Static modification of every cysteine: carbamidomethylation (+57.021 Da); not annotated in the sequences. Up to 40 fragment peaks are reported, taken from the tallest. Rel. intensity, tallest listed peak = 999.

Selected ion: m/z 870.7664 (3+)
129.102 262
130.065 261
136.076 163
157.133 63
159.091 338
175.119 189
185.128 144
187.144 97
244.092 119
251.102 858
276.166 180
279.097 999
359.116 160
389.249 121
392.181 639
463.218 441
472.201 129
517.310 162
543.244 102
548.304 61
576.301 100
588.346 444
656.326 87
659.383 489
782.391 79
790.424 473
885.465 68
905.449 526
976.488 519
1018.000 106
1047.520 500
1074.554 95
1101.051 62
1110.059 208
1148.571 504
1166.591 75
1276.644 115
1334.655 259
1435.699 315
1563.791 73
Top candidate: DYIALNEDLKTWTAADMAAQITR
Match probability: 75%
Competing matches: DYLALNEDLKTWTAADMAAQITR (25%)
Leucine and isoleucine cannot be told apart here.
Observed mass: 2609.277 Da
Fragment annotation, assuming the first: imm Y at 136.08, internal IA-CO at 157.13, imm W at 159.09, y_1 at 175.12, internal IA at 185.13, internal NE at 244.09, a_2 at 251.10, y_2 at 276.17, b_2 at 279.10, y_3 at 389.25, b_3 at 392.18, b_4 at 463.22, internal LNED at 472.20, y_4 at 517.31, a_5 at 548.30, b_5 at 576.30, y_5 at 588.35, y_6 at 659.38, b_13^2+ at 782.39, y_7 at 790.42, y_8 at 905.45, y_9 at 976.49, y_18^2+ at 1018.00, y_20-H2O^2+ at 1101.05, y_20^2+ at 1110.06, y_11 at 1148.57, y_21^2+ at 1166.59, b_11 at 1276.64, y_12 at 1334.66, y_13 at 1435.70

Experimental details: This one is from Mus musculus. Cleavage enzyme: trypsin.